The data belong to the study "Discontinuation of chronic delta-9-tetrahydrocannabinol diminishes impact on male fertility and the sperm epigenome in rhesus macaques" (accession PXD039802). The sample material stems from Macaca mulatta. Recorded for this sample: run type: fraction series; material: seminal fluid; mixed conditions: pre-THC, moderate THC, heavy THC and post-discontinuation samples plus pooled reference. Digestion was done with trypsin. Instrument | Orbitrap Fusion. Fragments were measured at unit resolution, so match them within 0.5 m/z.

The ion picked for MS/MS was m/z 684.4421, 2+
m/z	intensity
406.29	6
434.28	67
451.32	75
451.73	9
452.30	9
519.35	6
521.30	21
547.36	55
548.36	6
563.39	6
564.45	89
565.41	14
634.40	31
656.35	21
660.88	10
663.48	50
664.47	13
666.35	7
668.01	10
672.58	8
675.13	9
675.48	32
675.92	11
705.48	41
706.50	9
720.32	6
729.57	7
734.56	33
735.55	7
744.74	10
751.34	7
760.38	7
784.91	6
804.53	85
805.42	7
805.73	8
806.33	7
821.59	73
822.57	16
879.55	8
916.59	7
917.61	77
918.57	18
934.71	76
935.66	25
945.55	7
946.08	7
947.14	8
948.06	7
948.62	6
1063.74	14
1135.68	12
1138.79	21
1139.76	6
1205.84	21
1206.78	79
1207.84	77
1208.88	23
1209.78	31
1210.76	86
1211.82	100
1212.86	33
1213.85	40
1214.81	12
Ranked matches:
- [+304.2071]-EISAVLK[+304.2071] (0.99)
Chemical formula: C50[13C]14H112N10[15N]4O17 | Calculated mass: 1366.8681 Da | Precursor error: +1.1 ppm | Precursor neutral mass: 1366.870 Da
Fragment matches: 406.29 a1; 434.28 b1; 451.32 y1; 519.35 a2; 547.36 b2; 548.36 b2 isotope; 564.45 y2; 565.41 y2 isotope; 634.40 b3; 663.48 y3; 664.47 y3 isotope; 675.48 precursor-H2O^2; 705.48 b4; 706.50 b4 isotope; 734.56 y4; 735.55 y4 isotope; 804.53 b5; 805.42 b5 isotope; 821.59 y5; 822.57 y5 isotope; 916.59 y6-H2O; 917.61 b6; 918.57 b6 isotope; 934.71 y6; 935.66 y6 isotope